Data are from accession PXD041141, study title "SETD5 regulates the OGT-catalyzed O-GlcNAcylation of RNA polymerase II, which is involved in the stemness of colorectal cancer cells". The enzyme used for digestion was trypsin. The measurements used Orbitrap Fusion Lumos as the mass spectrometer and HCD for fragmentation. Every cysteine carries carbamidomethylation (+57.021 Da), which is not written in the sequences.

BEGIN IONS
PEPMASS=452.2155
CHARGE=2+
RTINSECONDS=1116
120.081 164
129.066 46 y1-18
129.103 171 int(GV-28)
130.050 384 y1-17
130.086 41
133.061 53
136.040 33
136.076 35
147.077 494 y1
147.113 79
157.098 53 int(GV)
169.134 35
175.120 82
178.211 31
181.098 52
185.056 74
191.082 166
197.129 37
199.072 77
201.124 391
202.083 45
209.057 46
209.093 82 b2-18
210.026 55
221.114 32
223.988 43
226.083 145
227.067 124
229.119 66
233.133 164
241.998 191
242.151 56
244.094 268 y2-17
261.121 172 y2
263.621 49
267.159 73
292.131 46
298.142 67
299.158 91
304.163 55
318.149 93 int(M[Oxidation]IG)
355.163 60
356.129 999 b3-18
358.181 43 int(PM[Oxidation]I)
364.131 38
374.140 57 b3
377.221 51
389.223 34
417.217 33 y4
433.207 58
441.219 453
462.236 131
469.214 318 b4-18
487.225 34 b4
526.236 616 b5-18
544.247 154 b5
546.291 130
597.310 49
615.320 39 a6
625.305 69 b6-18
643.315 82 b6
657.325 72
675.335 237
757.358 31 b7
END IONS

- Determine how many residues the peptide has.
  Number of residues: 8.

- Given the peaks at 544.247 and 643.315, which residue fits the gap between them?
  The two peaks differ by 99.068; this matches valine (V), residue mass 99.068.

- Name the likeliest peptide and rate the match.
  EPM[Oxidation]IGVNQ
Conf.: confident, 99%

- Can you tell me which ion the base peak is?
  m/z 356.129 is due to b3-18, that is, the first 3 residues (EPM), charge 1+ after loss of water.

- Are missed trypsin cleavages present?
  No.

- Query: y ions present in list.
  y1, y2 and y4.